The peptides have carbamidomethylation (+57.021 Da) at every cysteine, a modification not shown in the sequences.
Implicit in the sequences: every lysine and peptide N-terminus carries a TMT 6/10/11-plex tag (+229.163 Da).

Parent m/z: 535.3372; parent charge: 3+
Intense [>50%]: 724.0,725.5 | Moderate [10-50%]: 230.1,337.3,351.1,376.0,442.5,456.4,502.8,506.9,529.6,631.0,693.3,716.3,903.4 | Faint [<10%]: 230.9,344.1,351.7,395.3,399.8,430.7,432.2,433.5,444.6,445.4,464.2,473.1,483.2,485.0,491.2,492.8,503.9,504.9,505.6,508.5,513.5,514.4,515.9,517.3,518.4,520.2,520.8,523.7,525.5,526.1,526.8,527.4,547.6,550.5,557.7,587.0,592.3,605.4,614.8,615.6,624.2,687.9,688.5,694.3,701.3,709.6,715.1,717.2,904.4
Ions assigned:
| m/z | ion |
|---|---|
| 376.0 | y1 +K |
| 592.3 | y3 +SE |
| 693.3 | y4 +T |
| 903.4 | y6 +PI |
| 631.0 | y7++ +K |
| 344.1 | b1 +N |
| 701.3 | b2 +K |
| 351.1 | b2++ |
| 456.4 | b4++ +PI |
| 506.9 | b5++ +T |
| 614.8 | b7++ +SE |
| 529.6 | precursor-H2O+++ |
| 694.3 | y4 isotope |
| 904.4 | y6 isotope |
Interpretation: NKPITSEK [firm, 99%]
Elemental formula: C63[13C]12H129N14[15N]3O20; Calculated mass: 1602.9913 Da; Error: -1.0 ppm; Bond coverage: 5 of 7; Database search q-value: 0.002; Protein's organism: Mus musculus; Measured neutral mass: 1602.990 Da; Order not fixed by the main ion series: P3-I4, S6-E7

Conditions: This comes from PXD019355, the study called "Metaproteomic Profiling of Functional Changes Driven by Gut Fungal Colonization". Material from Mus musculus was analysed. Proteolysis was carried out with trypsin. Measured on Orbitrap Fusion Lumos (CID). Fragments were measured at unit resolution, so match them within 0.5 m/z.